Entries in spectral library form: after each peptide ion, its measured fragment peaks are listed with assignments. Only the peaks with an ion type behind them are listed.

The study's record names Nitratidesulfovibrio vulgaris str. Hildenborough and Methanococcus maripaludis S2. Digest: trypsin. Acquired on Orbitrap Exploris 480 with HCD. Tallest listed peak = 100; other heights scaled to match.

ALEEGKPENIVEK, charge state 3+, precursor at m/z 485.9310
102.056 6 Imm-E
129.103 59 y1-H2O
130.087 7 y1-NH3
147.113 16 y1
157.134 100 a2
185.129 30 b2
186.124 37 int GK
215.140 11 int LE-CO
231.098 5 int EE-CO
241.083 6 int EE-H2O
243.135 4 int LE
258.146 11 y2-H2O
259.094 5 int EE
276.156 14 y2
297.158 3 int EGK-H2O
315.168 4 int EGK
341.146 5 int PEN
375.226 9 y3
414.729 10 y7++
454.232 8 int PENI
478.775 4 y8++
488.310 3 y4
507.287 13 y9++
553.300 6 int PENIV
562.803 18 y10-H2O++
571.810 16 y10++
602.357 5 y5
627.325 43 y11-H2O++
636.330 45 y11++
682.341 4 int PENIVE
692.871 7 y12++
731.400 3 y6
828.449 90 y7
1013.566 8 y9
Conf.: 0.99

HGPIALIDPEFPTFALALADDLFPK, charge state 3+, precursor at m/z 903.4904
120.081 69 Imm-F
129.103 11 y1-H2O
147.113 8 y1
171.113 8 int PT-CO
181.098 17 int PT-H2O
185.129 5 int IA
199.109 14 int PT
226.156 7 y2-H2O
227.104 14 int PE
244.167 66 y2
328.167 19 int FPT-H2O
342.132 7 int DPE
346.178 14 int FPT
374.174 7 int PEF
391.236 27 y3
405.228 6 b4
415.182 6 int LADD
417.216 27 int PTFA
457.762 4 b9++
476.265 10 b5
504.320 9 y4
522.280 5 b10++
530.300 8 int PTFAL
589.349 17 b6
595.818 9 b11++
601.336 11 y5-H2O
619.350 9 y5
644.341 4 b12++
685.862 12 b13-H2O++
694.866 6 b13++
702.434 33 b7
734.376 23 y6
759.397 23 b14-H2O++
768.400 7 b14++
803.921 27 b15++
805.413 41 y7
817.462 70 b8
860.465 9 b16++
895.984 7 b17++
918.497 41 y8
989.535 45 y9
1043.557 61 b10
1102.620 27 y10
1162.629 11 a11
1173.653 22 y11
1190.627 100 b11
1320.721 8 y12
1370.714 8 b13-H2O
1388.722 7 b13
1421.788 4 y13
1518.828 12 y14
1606.844 5 b15
Conf.: 0.99

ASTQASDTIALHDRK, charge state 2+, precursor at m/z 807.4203
101.071 6 Imm-Q
159.078 10 b2
200.105 5 int QA
212.104 9 int TQ-H2O
230.114 20 int TQ
242.114 18 b3-H2O
301.153 5 int TQA
303.215 30 y2
370.173 13 b4-H2O
388.185 15 b4
418.242 17 y3
431.224 4 a5
441.212 11 b5-H2O
459.223 20 b5
555.302 50 y4
578.313 9 y10++
613.833 13 y11++
643.273 6 b7-H2O
661.282 9 b7
668.387 32 y5
668.857 8 y12-H2O++
669.348 23 y12-NH3++
677.858 23 y12++
719.381 18 y13-H2O++
728.383 44 y13++
734.362 6 b14++
739.424 60 y6
744.324 7 b8-H2O
762.336 6 b8
771.902 24 y14++
798.412 41 parent-H2O++
852.510 20 y7
857.408 7 b9-H2O
875.417 5 b9
928.448 5 b10-H2O
946.453 6 b10
953.557 44 y8
1068.583 38 y9
1137.607 6 y10-H2O
1155.618 100 y10
1196.604 6 b12
1208.646 5 y11-H2O
1209.634 5 y11-NH3
1226.654 75 y11
1311.620 10 b13
1337.698 6 y12-NH3
1354.725 12 y12
Conf.: 0.99